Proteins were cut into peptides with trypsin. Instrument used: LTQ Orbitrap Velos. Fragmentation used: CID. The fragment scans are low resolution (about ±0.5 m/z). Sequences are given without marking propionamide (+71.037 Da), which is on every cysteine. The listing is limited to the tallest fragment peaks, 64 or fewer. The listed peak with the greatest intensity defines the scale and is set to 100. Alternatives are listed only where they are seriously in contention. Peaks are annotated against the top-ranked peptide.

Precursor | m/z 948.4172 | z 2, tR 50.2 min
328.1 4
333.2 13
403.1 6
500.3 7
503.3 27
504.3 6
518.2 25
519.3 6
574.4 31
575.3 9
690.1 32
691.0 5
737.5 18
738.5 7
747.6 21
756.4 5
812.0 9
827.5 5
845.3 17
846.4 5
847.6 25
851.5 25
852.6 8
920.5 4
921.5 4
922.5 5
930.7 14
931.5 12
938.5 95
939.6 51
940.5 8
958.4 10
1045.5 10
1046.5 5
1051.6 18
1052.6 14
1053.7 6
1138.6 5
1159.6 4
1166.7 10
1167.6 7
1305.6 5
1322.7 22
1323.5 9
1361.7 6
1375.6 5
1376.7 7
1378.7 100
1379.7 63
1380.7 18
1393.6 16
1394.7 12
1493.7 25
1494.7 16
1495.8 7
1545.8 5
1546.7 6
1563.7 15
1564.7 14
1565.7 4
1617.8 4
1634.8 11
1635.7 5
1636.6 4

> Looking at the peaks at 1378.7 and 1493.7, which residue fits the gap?
The two peaks differ by 115.0; this matches aspartate (D), residue mass 115.0.

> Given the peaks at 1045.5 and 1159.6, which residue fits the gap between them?
The interval measures 114.1 and matches asparagine (N), residue mass 114.0.

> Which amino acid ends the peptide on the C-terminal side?
Arginine, i.e. R.

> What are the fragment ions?
- 333.2: y3 +ASR
- 503.3: y5 +GL
- 574.4: y6 +A
- 737.5: y7 +Y
- 851.5: y8 +N
- 938.5: y9 +S
- 1051.6: y10 +I
- 1166.7: y11 +D
- 1378.7: y13 +PD
- 690.1: y13(2+)
- 1493.7: y14 +D
- 747.6: y14(2+)
- 812.0: y15(2+) +E
- 847.6: y16(2+) +A
- 403.1: b4
- 518.2: b5 +D
- 845.3: b8 +PDD
- 958.4: b9 +I
- 1045.5: b10 +S
- 1159.6: b11 +N
- 1322.7: b12 +Y
- 1393.6: b13 +A
- 1563.7: b15 +GL
- 1634.8: b16 +A
- 920.5: y9-H2O
- 921.5: y9-NH3
- 1361.7: y13-NH3
- 500.3: b5-H2O
- 1305.6: b12-NH3
- 1375.6: b13-H2O
- 1376.7: b13-NH3
- 1545.8: b15-H2O
- 1546.7: b15-NH3
- 1617.8: b16-NH3
- 504.3: y5 iso1
- 519.3: b5 iso1
- 575.3: y6 iso1
- 738.5: y7 iso1
- 846.4: b8 iso1
- 852.6: y8 iso1
- 1046.5: b10 iso1
- 1052.6: y10 iso1
- 1167.6: y11 iso1
- 1323.5: b12 iso1
- 1379.7: y13 iso1
- 1394.7: b13 iso1
- 1494.7: y14 iso1
- 1564.7: b15 iso1
- 1635.7: b16 iso1

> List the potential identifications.
SDAEDPDDISNYAGLASR (confidence 99%)

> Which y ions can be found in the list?
y3, y5, y6, y7, y8, y9, y10, y11, y13, y14, y15 and y16.

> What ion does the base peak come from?
You are looking at y13 at m/z 1378.7, which corresponds to the last 13 residues (PDDISNYAGLASR), charge 1+.